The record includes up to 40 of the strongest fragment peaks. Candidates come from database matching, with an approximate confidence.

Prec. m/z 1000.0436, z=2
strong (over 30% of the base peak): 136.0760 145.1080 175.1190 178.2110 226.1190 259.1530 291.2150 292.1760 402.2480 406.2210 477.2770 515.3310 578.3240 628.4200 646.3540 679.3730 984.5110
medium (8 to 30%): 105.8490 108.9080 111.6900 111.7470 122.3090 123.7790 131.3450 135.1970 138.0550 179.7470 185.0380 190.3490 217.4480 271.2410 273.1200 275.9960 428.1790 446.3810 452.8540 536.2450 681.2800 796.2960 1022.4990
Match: [iTRAQ4plex]-NFPQATLVSFATTGEK[iTRAQ4plex]
Confidence in the match: 0.90
PTMs: an iTRAQ 4-plex tag on the N-terminus and an iTRAQ 4-plex tag on K16
Elemental formula: C85[13C]6H143N21[15N]2O27
Mass error: +3.0 ppm
Matched intensity: 38%
From protein: ER membrane protein complex subunit 1 (Emc1, Q8C7X2)
Observed mass: 1998.073 Da
Peak labels: y1 = 291.22 | whole tag = 145.11 | y2-H2O = 402.25 | b1 = 259.15 | y3 = 477.28 | y8 = 984.51 | y5 = 679.37 | y4 = 578.32 | b2 = 406.22

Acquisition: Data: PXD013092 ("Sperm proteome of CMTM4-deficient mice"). Organism: Mus musculus. Experimental condition: material: sperm; itraq mix: Cmtm4 knockout and wild type. Protease: trypsin. Data were collected on Q Exactive.